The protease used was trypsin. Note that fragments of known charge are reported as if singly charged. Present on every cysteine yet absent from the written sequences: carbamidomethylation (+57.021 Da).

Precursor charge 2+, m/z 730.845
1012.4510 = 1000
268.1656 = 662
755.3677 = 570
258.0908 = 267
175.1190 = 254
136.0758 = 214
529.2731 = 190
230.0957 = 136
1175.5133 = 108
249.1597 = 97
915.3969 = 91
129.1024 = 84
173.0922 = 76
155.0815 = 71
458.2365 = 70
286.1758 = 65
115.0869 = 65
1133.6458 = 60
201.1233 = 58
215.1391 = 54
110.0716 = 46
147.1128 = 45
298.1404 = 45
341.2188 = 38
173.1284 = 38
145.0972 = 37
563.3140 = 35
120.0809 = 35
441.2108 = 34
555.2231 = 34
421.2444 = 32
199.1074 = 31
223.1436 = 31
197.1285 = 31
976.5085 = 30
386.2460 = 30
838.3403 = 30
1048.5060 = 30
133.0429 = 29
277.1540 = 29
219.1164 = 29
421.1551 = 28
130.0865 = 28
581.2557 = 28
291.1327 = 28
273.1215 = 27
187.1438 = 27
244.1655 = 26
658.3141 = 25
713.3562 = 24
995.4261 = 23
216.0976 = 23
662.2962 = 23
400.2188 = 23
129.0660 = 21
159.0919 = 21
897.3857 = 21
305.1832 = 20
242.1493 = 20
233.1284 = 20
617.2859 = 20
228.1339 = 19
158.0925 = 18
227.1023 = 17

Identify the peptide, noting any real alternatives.
ATLYPCPEAPADR (99%)

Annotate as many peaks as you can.
1012.4510: y9, 268.1656: b3-H2O, 755.3677: y7, 258.0908: internal PC, 175.1190: y1, 136.0758: imm. Y, 529.2731: y5, 230.0957: internal PC-CO, 1175.5133: y10, 249.1597: internal LY-CO, 915.3969: y8, 173.0922: b2, 155.0815: b2-H2O, 458.2365: y4, 286.1758: b3, 215.1391: internal TL, 298.1404: internal PEA, 145.0972: a2, 441.2108: y4-NH3, 555.2231: internal PCPEA, 199.1074: internal PE-CO, 197.1285: internal TL-H2O, 133.0429: imm. C(cam), 277.1540: internal LY, 421.1551: internal YPC, 581.2557: internal PEAPAD, 273.1215: y2-NH3, 187.1438: internal TL-CO, 658.3141: y6, 995.4261: y9-NH3, 897.3857: y8-H2O, 158.0925: y1-NH3, 227.1023: internal PE